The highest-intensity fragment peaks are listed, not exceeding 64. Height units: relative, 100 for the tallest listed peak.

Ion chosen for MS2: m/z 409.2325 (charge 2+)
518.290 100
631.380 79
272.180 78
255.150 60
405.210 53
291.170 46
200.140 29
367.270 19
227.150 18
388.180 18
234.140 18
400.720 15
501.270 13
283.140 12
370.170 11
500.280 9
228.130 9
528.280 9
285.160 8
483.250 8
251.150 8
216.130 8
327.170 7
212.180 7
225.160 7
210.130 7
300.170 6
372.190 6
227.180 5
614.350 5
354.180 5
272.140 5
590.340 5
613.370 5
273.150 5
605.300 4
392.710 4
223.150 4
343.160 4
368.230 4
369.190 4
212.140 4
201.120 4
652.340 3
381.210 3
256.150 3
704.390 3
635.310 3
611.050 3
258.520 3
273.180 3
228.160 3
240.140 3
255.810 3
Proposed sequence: WILNGSK
ID confidence: probable
Elemental formula: C38H60N10O10; Monoisotopic mass: 816.4494 Da; Share of listed intensity explained: 57%; Bonds covered: 4 of 6; Specificity: one end was not made by the enzyme
Fragment matches: y2-H2O+ at 216.130; a2+ at 272.180; y3+ at 291.170; b2+ at 300.170; internal-LNGS at 372.190; y4-NH3+ at 388.180; p-NH3++ at 400.720; y4+ at 405.210; y5-H2O+ at 500.280; y5-NH3+ at 501.270; y5+ at 518.290; y6-H2O+ at 613.370; y6-NH3+ at 614.350; y6+ at 631.380

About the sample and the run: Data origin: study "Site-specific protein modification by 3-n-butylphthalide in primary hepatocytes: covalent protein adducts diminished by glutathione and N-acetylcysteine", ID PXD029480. Sample organism: Rattus norvegicus. The study compares the hepatotoxicity of 3-n-butylphthalide and its major metabolites in primary human and rat hepatocytes, and maps covalent protein adducts formed by the reactive metabolite 3-OH-NBP. It also tests whether glutathione or N-acetylcysteine reduces these adducts. The single deposited run appears to be a control sample from rat hepatocytes. Proteins were subjected to digestion with trypsin. What were the spectra measured on? Q Exactive HF-X.